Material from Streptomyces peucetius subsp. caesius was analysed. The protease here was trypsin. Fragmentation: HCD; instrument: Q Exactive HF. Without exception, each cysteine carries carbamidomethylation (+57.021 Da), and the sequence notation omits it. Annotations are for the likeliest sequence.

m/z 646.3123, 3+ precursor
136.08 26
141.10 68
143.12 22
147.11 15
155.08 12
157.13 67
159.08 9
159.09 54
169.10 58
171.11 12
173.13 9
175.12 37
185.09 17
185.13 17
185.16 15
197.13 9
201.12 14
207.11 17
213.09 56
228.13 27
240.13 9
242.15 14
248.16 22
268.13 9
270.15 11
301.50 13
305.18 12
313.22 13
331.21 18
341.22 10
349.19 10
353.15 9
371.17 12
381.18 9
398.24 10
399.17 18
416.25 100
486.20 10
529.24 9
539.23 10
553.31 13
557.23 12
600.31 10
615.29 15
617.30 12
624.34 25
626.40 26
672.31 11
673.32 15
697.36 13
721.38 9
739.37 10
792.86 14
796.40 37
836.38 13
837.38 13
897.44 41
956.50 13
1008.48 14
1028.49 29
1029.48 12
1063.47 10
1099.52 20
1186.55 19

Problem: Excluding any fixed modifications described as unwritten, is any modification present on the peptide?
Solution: Nope.

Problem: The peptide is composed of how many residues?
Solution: Peptide length = 19 residues.

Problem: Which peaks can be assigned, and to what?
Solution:
416.25 → y4
157.13 → a2
159.09 → W immonium
897.44 → y9
796.40 → y8
1028.49 → y10
624.34 → y6
248.16 → y2
1099.52 → y11
1186.55 → y12
399.17 → internal PDW
185.13 → b2
147.11 → y1
792.86 → y15++
836.38 → b17-H2O++
553.31 → y5
557.23 → internal PDWSA
270.15 → internal PAT
486.20 → internal PDWS
739.37 → y7
398.24 → y4-H2O
381.18 → internal PAPD

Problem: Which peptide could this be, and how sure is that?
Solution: ALPAPDWSAMTGDAHPATK (very high)